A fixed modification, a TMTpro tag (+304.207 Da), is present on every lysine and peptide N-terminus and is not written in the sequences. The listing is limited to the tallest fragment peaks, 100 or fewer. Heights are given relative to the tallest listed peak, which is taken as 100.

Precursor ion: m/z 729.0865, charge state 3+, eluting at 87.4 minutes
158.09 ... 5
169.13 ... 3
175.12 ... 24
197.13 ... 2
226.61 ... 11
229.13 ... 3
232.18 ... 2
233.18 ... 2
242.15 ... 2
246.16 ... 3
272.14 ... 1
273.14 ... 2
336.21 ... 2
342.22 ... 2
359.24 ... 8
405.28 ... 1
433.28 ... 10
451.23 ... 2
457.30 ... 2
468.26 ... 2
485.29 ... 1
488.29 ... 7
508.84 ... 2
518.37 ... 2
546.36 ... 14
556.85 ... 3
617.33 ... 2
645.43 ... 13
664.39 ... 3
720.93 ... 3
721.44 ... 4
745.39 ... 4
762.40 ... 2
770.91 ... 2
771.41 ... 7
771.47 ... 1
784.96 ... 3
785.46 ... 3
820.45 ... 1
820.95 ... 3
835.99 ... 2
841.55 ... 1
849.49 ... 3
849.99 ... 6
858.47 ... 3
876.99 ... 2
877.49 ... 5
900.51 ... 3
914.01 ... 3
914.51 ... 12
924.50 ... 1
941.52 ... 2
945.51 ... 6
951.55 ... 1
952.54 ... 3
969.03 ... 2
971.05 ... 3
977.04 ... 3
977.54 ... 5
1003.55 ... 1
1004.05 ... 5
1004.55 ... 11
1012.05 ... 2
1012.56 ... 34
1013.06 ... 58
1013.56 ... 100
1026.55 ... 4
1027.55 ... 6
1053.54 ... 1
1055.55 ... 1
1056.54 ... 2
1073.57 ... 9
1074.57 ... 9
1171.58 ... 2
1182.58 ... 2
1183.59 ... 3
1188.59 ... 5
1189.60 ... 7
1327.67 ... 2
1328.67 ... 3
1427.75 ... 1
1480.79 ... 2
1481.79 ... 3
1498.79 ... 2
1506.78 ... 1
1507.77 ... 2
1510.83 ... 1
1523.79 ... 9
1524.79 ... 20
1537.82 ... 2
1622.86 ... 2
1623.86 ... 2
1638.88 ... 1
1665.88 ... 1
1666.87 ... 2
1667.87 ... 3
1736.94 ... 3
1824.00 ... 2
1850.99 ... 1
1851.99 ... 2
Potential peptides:
1. QLVPVRDQSLQEELAR [very strong, 99%]
Mods: only the fixed ones
Elemental formula: C88[13C]7H162N26[15N]2O30
Error: +8.7 ppm
Matched intensity: 35%
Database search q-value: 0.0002
Order taken from the database: P4-V5
Peaks accounted for:
- y(1)-NH3, 158.09
- y(1), 175.12
- y(2)-NH3, 229.13
- y(2), 246.16
- y(3)-NH3, 342.22
- y(3), 359.24
- a(1), 405.28
- b(1), 433.28
- int PVRD, 468.26
- y(4), 488.29
- a(2), 518.37
- b(2), 546.36
- b(7)++, 556.85
- y(5), 617.33
- b(3), 645.43
- b(9)++, 664.39
- b(10)++, 720.93
- b(10)++ isotope, 721.44
- y(6), 745.39
- y(13)-NH3++, 762.40
- y(13)++, 770.91
- b(11)++, 784.96
- b(11)++ isotope, 785.46
- y(14)++, 820.45
- b(5), 841.55
- b(12)++, 849.49
- b(12)++ isotope, 849.99
- y(7), 858.47
- y(15)++, 876.99
- b(13)++, 914.01
- y(8), 945.51
- y(9)-H2O, 1055.55
- y(9)-NH3, 1056.54
- y(9), 1073.57
- y(9) isotope, 1074.57
- y(10)-NH3, 1171.58
- y(10), 1188.59
- y(10) isotope, 1189.60
- y(11)-NH3, 1327.67
- y(11)-NH3 isotope, 1328.67
- y(13)-NH3, 1523.79
- y(14)-NH3, 1622.86
- y(14)-NH3 isotope, 1623.86

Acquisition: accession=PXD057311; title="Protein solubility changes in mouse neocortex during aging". Biological source: Mus musculus. Experimental condition: run type: fraction series; material: neocortex; fraction: basic pH fraction 64. Cleaved with trypsin. Peptides were fragmented with HCD and the spectra were recorded on Orbitrap Exploris 480.